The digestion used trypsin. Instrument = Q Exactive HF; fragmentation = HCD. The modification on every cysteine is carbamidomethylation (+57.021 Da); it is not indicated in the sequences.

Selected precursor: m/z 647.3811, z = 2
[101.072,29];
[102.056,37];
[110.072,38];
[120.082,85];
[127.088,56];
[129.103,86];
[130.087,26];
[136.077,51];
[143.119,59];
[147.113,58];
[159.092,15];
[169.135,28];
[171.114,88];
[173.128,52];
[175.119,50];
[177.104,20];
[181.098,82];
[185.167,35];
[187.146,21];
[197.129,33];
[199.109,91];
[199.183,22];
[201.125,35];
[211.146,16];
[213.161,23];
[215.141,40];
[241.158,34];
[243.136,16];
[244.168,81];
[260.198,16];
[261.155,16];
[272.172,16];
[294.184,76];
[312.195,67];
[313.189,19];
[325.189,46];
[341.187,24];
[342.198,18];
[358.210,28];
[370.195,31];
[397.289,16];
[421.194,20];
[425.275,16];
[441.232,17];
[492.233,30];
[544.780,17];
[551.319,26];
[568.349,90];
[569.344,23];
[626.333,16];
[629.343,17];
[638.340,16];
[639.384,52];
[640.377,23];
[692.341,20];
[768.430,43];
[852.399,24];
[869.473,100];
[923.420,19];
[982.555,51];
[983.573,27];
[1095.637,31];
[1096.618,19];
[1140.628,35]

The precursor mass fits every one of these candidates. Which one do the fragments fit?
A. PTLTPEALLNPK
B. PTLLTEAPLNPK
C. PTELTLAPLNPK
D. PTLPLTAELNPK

The peptide is PTLLTEAPLNPK (B).

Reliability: 99%
Marked peaks: 147.113 is y1, 244.168 is y2, 358.210 is y3, 568.349 is y5, 639.384 is y6, 768.430 is y7, 869.473 is y8, 982.555 is y9, 1095.637 is y10, 199.109 is b2, 312.195 is b3, 425.275 is b4, 129.103 is y1-H2O, 130.087 is y1-NH3, 341.187 is y3-NH3, 551.319 is y5-NH3, 181.098 is b2-H2O, 294.184 is b3-H2O, 171.114 is a2, 187.146 is int(TL-CO), 197.129 is int(TL-H2O), 211.146 is int(PL), 215.141 is int(TL), 325.189 is int(PLN), 102.056 is imm(E)